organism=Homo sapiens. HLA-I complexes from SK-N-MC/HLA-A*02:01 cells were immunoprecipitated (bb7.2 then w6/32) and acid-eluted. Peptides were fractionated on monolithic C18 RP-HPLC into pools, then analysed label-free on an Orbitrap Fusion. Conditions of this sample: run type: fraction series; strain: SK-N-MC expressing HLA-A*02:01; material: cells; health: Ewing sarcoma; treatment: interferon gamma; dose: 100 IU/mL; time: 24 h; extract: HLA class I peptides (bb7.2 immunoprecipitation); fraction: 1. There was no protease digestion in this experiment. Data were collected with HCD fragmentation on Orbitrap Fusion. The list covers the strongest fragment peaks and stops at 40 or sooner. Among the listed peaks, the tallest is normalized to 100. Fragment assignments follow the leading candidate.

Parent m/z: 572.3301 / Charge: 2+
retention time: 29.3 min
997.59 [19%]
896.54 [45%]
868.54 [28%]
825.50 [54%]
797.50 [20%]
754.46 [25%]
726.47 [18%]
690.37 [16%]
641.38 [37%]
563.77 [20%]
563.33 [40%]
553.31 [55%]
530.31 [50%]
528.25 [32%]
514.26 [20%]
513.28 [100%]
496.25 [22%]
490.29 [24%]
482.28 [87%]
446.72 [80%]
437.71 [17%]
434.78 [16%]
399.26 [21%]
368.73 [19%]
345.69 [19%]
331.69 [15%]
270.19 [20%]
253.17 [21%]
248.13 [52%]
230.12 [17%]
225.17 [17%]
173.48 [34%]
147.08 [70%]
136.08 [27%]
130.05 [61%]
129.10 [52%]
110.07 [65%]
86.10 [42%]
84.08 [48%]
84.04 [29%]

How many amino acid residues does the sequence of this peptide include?
The peptide has 10 residues.

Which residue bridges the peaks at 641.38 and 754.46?
The residue mass of leucine or isoleucine (L/I) is 113.08, which matches the gap of 113.08.

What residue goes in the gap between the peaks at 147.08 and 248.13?
Delta = 101.05; match: threonine (T) (residue mass 101.05).

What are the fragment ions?
* 84.04 = imm Q-NH3
* 84.08 = imm K-NH3
* 86.10 = imm L/I
* 130.05 = y1-NH3
* 147.08 = y1
* 230.12 = y2-H2O
* 248.13 = y2
* 253.17 = b2-NH3
* 270.19 = b2
* 368.73 = b6-H2O++
* 490.29 = b9-H2O++
* 496.25 = b4-NH3
* 513.28 = b4
* 563.33 = precursor-H2O++
* 641.38 = b5
* 726.47 = a6
* 754.46 = b6
* 797.50 = a7
* 825.50 = b7
* 868.54 = a8
* 896.54 = b8
* 997.59 = b9

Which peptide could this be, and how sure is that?
RLQDKLAATQ
Estimated confidence: 0.99

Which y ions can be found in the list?
y1 and y2.

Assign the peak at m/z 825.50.
At m/z 825.50 the ion is b7, which denotes the first 7 residues (RLQDKLA), charge 1+.

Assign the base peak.
m/z 513.28, ion b4, the first 4 residues (RLQD), charge 1+.

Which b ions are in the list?
b2, b4, b5, b6, b7, b8 and b9.